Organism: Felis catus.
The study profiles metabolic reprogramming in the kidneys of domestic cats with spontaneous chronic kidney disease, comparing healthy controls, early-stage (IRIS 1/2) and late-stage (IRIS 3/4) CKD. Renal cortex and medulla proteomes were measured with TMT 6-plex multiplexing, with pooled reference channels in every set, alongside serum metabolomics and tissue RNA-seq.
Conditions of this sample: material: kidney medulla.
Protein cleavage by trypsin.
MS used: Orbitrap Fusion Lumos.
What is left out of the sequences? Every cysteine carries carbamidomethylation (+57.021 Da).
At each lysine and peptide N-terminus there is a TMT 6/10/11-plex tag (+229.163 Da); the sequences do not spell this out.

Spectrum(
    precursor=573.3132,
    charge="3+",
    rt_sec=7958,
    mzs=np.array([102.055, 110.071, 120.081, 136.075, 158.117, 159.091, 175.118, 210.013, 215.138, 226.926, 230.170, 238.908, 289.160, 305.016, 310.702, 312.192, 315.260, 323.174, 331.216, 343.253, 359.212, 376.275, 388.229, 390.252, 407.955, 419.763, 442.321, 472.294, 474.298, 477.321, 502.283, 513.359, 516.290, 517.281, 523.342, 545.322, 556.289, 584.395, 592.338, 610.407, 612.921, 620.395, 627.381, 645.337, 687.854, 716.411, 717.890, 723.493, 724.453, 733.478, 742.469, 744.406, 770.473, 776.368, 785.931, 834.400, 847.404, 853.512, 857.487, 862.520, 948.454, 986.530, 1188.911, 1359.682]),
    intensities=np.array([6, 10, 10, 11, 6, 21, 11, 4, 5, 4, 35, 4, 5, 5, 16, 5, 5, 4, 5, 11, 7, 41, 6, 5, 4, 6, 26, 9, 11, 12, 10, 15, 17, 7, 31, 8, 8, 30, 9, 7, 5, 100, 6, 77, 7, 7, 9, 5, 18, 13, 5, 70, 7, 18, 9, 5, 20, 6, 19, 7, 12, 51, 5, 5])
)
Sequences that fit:
1) IVAAWTAMEQVNR 0.99
Modifications: only the fixed ones; Elemental formula: C73[13C]4H125N20[15N]O21S; Precursor mass error: -0.4 ppm; Matched intensity: 27%; Backbone bonds with an ion: 11 of 12; Species: Felis catus; Measured neutral mass: 1716.918 Da; Residues the ladder does not order: M8-E9
Ions assigned:
| m/z | ion |
|---|---|
| 175.118 | y1 |
| 289.160 | y2 |
| 388.229 | y3 |
| 516.290 | y4 |
| 776.368 | y6 |
| 847.404 | y7 |
| 948.454 | y8 |
| 343.253 | b1 |
| 442.321 | b2 |
| 513.359 | b3 |
| 584.395 | b4 |
| 770.473 | b5 |
| 853.512 | b6-H2O |
| 315.260 | a1 |
| 102.055 | imm E |
| 159.091 | imm W |
| 230.170 | intact tag |